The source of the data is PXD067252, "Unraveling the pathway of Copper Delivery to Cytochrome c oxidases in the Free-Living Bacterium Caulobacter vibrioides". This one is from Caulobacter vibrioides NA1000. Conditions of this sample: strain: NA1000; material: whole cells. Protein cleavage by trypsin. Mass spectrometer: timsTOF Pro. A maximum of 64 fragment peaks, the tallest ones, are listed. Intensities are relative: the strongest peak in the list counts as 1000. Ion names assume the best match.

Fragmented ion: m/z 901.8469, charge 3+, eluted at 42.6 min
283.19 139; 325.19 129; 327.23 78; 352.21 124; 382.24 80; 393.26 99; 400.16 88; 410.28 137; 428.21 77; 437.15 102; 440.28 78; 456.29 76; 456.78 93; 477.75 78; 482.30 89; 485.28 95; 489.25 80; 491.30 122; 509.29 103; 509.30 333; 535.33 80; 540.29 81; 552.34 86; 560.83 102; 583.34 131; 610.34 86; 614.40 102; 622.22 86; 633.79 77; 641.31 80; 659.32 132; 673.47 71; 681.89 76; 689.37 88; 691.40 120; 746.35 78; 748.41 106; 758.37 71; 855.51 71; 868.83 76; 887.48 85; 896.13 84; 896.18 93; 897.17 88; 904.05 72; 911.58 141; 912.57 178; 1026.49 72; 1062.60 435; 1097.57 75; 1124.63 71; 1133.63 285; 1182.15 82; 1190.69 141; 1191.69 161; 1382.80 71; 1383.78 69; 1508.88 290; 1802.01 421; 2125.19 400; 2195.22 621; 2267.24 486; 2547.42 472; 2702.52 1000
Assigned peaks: y6 = 614.40, y9 = 911.58, y9^2+ = 456.29, y15 = 1508.88, y21^2+ = 1062.60, y22 = 2195.22, y23^2+ = 1133.63, y26 = 2547.42, b4 = 325.19, b6 = 509.30, y11-17 = 1124.63, y14-18^2+ = 681.89, b6-18 = 491.30, internal PLSAL = 482.30
Shortlist:
1. VGPALAAGC[Carbamidomethyl]TVVVKPAAETPLSALAIAR (90%)
Theoretical neutral mass: 2702.5153 Da
Share of listed intensity explained: 33%
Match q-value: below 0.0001
Species: Caulobacter vibrioides